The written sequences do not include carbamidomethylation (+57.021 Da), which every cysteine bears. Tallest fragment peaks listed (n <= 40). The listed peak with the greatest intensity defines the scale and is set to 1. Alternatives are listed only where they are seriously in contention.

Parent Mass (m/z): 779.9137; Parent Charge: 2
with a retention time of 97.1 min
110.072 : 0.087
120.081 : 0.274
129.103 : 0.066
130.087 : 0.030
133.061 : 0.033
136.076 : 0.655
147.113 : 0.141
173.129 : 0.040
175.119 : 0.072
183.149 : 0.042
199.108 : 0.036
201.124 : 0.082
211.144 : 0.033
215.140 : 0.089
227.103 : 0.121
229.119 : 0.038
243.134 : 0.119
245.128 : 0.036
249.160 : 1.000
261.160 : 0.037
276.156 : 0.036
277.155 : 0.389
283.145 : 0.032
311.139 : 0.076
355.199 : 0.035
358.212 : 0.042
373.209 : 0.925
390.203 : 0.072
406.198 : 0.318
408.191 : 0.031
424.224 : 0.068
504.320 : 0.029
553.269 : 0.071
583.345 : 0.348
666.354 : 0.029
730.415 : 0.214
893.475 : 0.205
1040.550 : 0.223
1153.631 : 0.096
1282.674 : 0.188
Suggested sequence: YIELFYFPIPEK
Probability: 0.99
Theoretical neutral mass: 1557.8119 Da; Precursor error: +0.6 ppm; Bond coverage: 9 of 11; From protein: CMP-N-acetylneuraminate-beta-galactosamide-alpha-2,3-sialyltransferase 4 (ST3GAL4, Q11206)
Marked peaks: 147.113 [y1], 276.156 [y2], 373.209 [y3], 583.345 [y5], 730.415 [y6], 893.475 [y7], 1040.550 [y8], 1153.631 [y9], 1282.674 [y10], 277.155 [b2], 406.198 [b3], 666.354 [b5], 129.103 [y1-H2O], 130.087 [y1-NH3], 355.199 [y3-H2O], 249.160 [a2], 183.149 [internal PI-CO], 199.108 [internal PE-CO], 211.144 [internal PI], 215.140 [internal IE-CO], 227.103 [internal PE], 243.134 [internal IE], 245.128 [internal FP], 261.160 [internal LF], 283.145 [internal FY-CO], 311.139 [internal FY], 358.212 [internal FPI], 390.203 [internal ELF], 408.191 [internal YFP], 424.224 [internal LFY], 553.269 [internal ELFY], 120.081 [imm(F)], 136.076 [imm(Y)]

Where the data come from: Organism(s): Homo sapiens. Recorded for this sample: material: saliva; clinical group: healthy; fraction: 2. Proteolysis: trypsin. MS/MS fragmentation: HCD.